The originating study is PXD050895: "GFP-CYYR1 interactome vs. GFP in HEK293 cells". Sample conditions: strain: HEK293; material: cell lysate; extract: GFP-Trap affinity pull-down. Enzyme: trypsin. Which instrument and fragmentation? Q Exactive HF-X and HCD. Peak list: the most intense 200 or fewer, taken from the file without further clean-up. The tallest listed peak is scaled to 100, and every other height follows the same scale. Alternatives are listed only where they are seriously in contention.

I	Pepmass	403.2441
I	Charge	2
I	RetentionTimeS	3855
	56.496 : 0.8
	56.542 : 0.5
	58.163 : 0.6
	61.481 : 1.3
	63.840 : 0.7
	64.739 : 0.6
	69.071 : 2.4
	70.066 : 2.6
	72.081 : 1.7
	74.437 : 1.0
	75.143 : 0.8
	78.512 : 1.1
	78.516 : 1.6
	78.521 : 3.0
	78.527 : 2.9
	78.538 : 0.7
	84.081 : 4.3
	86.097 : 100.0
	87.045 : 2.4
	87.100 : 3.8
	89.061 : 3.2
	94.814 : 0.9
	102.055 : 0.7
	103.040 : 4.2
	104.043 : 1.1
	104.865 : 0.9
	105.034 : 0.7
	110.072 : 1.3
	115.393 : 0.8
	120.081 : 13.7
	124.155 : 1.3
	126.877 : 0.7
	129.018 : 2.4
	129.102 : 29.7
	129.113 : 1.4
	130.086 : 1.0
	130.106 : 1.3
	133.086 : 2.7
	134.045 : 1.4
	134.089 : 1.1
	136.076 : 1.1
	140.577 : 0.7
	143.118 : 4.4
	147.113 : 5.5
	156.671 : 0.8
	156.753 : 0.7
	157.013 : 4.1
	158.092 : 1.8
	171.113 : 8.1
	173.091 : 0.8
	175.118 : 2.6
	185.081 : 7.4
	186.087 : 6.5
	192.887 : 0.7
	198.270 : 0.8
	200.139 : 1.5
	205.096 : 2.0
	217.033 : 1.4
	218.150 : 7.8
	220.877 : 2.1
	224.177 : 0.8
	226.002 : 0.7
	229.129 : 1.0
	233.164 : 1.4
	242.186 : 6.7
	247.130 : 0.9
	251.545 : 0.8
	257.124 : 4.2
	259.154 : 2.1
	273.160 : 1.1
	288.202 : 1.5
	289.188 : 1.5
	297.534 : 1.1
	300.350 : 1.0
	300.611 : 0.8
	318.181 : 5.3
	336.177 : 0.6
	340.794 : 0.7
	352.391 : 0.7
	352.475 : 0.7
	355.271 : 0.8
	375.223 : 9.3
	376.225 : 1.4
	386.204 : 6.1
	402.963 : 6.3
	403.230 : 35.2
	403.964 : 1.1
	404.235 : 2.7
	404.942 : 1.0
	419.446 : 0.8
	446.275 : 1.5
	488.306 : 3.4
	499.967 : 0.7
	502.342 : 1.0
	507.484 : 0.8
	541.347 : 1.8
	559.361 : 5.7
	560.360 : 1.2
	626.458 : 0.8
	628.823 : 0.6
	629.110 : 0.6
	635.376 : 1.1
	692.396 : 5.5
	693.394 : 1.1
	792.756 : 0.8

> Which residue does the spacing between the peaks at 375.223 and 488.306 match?
The distance between the peaks is 113.083, which fits the residue mass of leucine or isoleucine (L/I), 113.084.

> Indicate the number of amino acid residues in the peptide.
The peptide is 7 residues long.

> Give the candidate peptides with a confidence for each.
LGFIVEK (probable, 95%)

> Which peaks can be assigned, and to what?
86.097 (imm. L/I), 129.102 (y1-H2O), 120.081 (imm. F), 375.223 (y3), 171.113 (b2), 147.113 (y1), 692.396 (y6), 318.181 (b3), 143.118 (a2), 84.081 (imm. K-NH3), 87.100 (imm. L/I+i), 488.306 (y4), 205.096 (int GF), 72.081 (imm. V), 376.225 (y3+i), 130.106 (y1-H2O+i), 635.376 (y5), 693.394 (y6+i), 130.086 (y1-NH3), 102.055 (imm. E)

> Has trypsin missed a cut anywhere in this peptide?
Missed sites: 0.